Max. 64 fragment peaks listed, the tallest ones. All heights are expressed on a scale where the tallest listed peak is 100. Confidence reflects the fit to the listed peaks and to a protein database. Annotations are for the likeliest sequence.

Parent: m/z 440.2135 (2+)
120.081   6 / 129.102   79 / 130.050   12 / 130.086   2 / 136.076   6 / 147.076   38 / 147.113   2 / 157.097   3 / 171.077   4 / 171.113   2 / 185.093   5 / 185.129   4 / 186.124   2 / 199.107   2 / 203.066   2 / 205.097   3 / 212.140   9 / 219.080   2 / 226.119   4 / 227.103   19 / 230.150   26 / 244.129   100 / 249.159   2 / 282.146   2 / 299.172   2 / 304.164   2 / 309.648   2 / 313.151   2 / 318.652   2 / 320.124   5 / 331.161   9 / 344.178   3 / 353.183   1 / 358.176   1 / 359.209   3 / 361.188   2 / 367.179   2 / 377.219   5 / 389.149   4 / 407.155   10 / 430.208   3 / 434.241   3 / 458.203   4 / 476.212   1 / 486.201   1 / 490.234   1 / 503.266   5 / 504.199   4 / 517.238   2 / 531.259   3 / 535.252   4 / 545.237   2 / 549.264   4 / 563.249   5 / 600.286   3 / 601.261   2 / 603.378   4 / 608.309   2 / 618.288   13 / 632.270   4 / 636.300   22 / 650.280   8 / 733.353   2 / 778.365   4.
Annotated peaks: {"147.076": "y1", "244.129": "y2", "331.161": "y3", "650.280": "y6", "230.150": "b2", "377.219": "b3", "434.241": "b4", "549.264": "b5", "636.300": "b6", "318.652": "b6²⁺", "733.353": "b7", "367.179": "b7²⁺", "130.050": "y1-NH3", "226.119": "y2-H2O", "227.103": "y2-NH3", "313.151": "y3-H2O", "632.270": "y6-H2O", "212.140": "b2-H2O", "359.209": "b3-H2O", "531.259": "b5-H2O", "618.288": "b6-H2O", "309.648": "b6-H2O²⁺", "358.176": "b7-H2O²⁺", "157.097": "internal-SP-CO", "185.093": "internal-SP", "203.066": "internal-DS", "205.097": "internal-FG", "320.124": "internal-FGD", "407.155": "internal-FGDS", "120.081": "imm. F"}
Ranking:
* TKFGDSPQ 99%
Modifications: none; Molecular formula: C38H58N10O14; Calculated mass: 878.4134 Da; Precursor error: -1.1 ppm; Intensity explained: 66%; Cleavages seen: 6 of 7; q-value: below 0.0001; Organism: Dicentrarchus labrax; Precursor neutral mass: 878.412 Da; Order not fixed by the main ion series: T1-K2

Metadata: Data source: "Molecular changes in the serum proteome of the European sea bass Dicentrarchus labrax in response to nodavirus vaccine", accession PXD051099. The sample analysed here came from Dicentrarchus labrax. Sample details: material: blood serum. Enzyme used for proteolysis: trypsin. Data acquired on Orbitrap Exploris 480.